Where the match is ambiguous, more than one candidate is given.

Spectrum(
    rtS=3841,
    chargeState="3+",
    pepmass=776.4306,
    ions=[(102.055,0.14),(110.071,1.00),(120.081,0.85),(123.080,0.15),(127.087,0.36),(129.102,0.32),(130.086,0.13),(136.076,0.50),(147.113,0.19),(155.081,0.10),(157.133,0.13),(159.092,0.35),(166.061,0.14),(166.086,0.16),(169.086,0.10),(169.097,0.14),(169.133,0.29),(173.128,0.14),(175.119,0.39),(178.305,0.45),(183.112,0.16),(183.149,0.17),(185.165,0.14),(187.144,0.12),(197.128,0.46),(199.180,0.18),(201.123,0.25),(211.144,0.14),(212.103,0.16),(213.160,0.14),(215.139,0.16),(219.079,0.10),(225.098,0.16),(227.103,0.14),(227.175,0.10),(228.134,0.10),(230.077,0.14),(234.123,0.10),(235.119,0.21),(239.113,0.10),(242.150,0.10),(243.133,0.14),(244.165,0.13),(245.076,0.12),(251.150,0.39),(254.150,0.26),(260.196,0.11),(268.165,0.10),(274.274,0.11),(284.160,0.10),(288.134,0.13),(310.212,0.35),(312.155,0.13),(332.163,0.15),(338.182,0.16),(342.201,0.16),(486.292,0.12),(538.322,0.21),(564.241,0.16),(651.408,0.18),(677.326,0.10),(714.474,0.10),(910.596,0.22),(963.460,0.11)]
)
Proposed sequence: M(ox)AITSLVDNLEDVPVLVELIK (confidence 70%) / anything else (confidence 30%)
Observed mass: 2326.270 Da
Explained peaks: [(147.113, "y1+"), (260.196, "y2+"), (187.144, "y3++"), (714.474, "y6+"), (910.596, "y8+"), (219.079, "b2+"), (332.163, "b3+"), (129.102, "y1-H2O+"), (130.086, "y1-NH3+"), (155.081, "b2-CH4SO+"), (268.165, "b3-CH4SO+"), (102.055, "Imm-E")]

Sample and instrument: Species: Scylla paramamosain. The digestion used trypsin. Setup: Orbitrap Fusion Lumos, HCD.